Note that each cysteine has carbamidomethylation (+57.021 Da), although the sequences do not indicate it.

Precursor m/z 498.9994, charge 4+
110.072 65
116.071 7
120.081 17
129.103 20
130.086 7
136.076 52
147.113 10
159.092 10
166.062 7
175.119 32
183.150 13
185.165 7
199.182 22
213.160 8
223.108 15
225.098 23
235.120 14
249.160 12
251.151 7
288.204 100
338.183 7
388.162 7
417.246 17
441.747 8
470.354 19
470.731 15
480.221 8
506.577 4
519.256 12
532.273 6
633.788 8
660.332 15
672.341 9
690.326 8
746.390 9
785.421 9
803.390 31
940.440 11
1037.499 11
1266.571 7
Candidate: ILYSHLDNPHE(+14.02)QDIER
Estimated probability: 90%
Modified residues: methylation on E11
Chemical formula: C87H133N25O29
Intensity explained: 57%
Precursor neutral mass: 1991.968 Da
Identified fragments: 110.07 H immonium, 136.08 Y immonium, 175.12 y1, 199.18 a2, 225.10 internal SH, 235.12 internal PH, 251.15 internal HL, 338.18 internal SHL, 388.16 internal YSH, 417.25 y3, 470.73 y7++, 480.22 internal HLDN, 519.26 y8++, 532.27 y4, 633.79 y10++, 660.33 y5, 690.33 y11++, 803.39 y6, 940.44 y7, 1037.50 y8, 1266.57 y10

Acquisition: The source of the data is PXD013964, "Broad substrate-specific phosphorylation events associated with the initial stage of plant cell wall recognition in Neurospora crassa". Species: Neurospora crassa. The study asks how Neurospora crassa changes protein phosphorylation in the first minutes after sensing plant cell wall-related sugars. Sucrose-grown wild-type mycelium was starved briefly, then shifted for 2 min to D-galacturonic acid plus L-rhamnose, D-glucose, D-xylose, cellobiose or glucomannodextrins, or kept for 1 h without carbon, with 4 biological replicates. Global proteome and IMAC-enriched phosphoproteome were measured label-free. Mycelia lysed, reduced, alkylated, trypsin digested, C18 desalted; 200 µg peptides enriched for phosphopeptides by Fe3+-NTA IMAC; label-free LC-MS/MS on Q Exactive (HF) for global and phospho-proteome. Conditions of this sample: strain: FGSC 2489; genotype: wild type; medium: Vogel's salts, pre-grown on 2% sucrose; treatment: cellobiose; dose: 0.5%; time: 2 minute. The digesting enzyme was trypsin.